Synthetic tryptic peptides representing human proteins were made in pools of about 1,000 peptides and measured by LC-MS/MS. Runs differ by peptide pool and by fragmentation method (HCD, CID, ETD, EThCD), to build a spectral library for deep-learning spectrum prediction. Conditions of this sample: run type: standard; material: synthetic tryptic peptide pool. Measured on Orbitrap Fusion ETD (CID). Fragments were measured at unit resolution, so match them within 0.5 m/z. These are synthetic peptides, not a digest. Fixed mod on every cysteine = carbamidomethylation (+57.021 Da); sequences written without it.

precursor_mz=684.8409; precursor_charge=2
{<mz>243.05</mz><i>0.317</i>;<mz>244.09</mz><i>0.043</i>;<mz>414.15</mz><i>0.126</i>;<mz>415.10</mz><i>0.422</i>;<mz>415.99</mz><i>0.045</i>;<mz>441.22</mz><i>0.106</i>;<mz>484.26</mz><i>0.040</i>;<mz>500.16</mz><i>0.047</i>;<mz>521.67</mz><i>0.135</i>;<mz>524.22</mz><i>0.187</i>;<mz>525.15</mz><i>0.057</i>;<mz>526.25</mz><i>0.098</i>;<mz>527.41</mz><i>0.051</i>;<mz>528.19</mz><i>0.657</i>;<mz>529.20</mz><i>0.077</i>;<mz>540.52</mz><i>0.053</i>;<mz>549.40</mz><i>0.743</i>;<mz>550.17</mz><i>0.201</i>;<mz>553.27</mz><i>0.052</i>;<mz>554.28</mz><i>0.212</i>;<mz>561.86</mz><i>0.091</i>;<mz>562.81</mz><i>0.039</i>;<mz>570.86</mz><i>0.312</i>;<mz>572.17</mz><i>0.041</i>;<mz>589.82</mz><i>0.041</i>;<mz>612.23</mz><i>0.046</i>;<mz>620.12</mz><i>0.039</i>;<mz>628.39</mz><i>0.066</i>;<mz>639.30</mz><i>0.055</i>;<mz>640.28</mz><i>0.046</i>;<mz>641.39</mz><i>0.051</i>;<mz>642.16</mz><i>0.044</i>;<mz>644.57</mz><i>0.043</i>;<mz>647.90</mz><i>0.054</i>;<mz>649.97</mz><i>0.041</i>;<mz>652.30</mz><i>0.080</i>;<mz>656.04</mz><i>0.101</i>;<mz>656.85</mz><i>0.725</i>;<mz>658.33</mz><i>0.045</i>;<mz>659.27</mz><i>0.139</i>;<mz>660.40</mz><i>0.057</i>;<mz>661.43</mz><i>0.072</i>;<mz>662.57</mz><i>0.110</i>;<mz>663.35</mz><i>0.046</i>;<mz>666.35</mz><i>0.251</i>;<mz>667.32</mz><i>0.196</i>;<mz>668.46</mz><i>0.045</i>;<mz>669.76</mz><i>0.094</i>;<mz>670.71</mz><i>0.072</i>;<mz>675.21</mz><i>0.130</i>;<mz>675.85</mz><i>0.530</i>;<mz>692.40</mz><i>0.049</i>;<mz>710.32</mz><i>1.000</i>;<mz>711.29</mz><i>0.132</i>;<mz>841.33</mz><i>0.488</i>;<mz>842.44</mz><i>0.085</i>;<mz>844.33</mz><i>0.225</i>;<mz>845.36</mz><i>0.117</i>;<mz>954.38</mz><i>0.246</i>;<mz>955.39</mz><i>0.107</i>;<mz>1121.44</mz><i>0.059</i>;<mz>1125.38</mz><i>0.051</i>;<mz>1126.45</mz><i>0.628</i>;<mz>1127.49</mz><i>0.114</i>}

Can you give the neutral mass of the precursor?
The value is 1367.667 Da, the product of (m/z − 1.00728) and 2.

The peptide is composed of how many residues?
Residue count: 10.

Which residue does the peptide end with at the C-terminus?
K = lysine.

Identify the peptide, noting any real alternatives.
(ac)-WWLMPEVHTK - 85%; or something unlisted - 15%

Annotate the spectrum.
710.32 = y6 | 528.19 = b3 | 675.85 = p-H2O²⁺ | 841.33 = y7 | 415.10 = b2 | 570.86 = y9²⁺ | 954.38 = y8 | 659.27 = b4 | 711.29 = y6 13C | 955.39 = y8 13C | 842.44 = y7 13C | 529.20 = b3 13C | 1121.44 = b8 | 660.40 = b4 13C | 692.40 = y6-H2O | 500.16 = a3 | 415.99 = b2 13C | 484.26 = y4

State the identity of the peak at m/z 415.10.
Assignment for m/z 415.10: b2, i.e. the first 2 residues (WW), charge 1+.